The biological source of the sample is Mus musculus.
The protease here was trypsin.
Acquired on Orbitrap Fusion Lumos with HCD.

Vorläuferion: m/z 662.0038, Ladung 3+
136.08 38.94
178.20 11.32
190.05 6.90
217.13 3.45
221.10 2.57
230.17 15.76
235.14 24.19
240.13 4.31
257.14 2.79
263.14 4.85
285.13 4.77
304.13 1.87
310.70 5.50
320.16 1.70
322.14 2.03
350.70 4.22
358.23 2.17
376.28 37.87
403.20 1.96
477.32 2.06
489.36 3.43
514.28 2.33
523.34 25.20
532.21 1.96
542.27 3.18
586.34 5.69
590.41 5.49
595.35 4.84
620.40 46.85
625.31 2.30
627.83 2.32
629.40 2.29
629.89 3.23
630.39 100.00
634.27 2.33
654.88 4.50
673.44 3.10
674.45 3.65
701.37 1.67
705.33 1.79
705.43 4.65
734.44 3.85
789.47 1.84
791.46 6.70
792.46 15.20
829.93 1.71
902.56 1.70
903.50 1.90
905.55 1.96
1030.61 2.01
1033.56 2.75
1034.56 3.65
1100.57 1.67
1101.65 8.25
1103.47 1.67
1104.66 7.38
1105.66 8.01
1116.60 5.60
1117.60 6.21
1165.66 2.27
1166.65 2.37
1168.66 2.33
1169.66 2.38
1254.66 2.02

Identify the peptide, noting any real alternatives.
VYGTVFHM(ox)NQGNPFK(tmt)
Probability correct: 0.95

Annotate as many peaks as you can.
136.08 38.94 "Y immonium"
178.20 11.32 "?"
190.05 6.90 "?"
217.13 3.45 "?"
221.10 2.57 "?"
230.17 15.76 "cleaved tag"
235.14 24.19 "a2"
240.13 4.31 "?"
257.14 2.79 "?"
263.14 4.85 "b2"
285.13 4.77 "?"
304.13 1.87 "internal YGT-H2O"
310.70 5.50 "y3++"
320.16 1.70 "b3"
322.14 2.03 "internal YGT"
350.70 4.22 "?"
358.23 2.17 "?"
376.28 37.87 "y1"
403.20 1.96 "b4-H2O"
477.32 2.06 "?"
489.36 3.43 "?"
514.28 2.33 "?"
523.34 25.20 "y2"
532.21 1.96 "?"
542.27 3.18 "?"
586.34 5.69 "?"
590.41 5.49 "?"
595.35 4.84 "?"
620.40 46.85 "y3"
625.31 2.30 "?"
627.83 2.32 "?"
629.40 2.29 "?"
629.89 3.23 "?"
630.39 100.00 "?"
634.27 2.33 "?"
654.88 4.50 "?"
673.44 3.10 "?"
674.45 3.65 "?"
701.37 1.67 "?"
705.33 1.79 "?"
705.43 4.65 "?"
734.44 3.85 "y4"
789.47 1.84 "?"
791.46 6.70 "y5"
792.46 15.20 "?"
829.93 1.71 "?"
902.56 1.70 "?"
903.50 1.90 "?"
905.55 1.96 "?"
1030.61 2.01 "?"
1033.56 2.75 "y7"
1034.56 3.65 "?"
1100.57 1.67 "?"
1101.65 8.25 "?"
1103.47 1.67 "?"
1104.66 7.38 "?"
1105.66 8.01 "?"
1116.60 5.60 "y8-CH4SO"
1117.60 6.21 "y8-CH4SO iso1"
1165.66 2.27 "?"
1166.65 2.37 "?"
1168.66 2.33 "?"
1169.66 2.38 "?"
1254.66 2.02 "?"

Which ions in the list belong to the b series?
b2 and b3.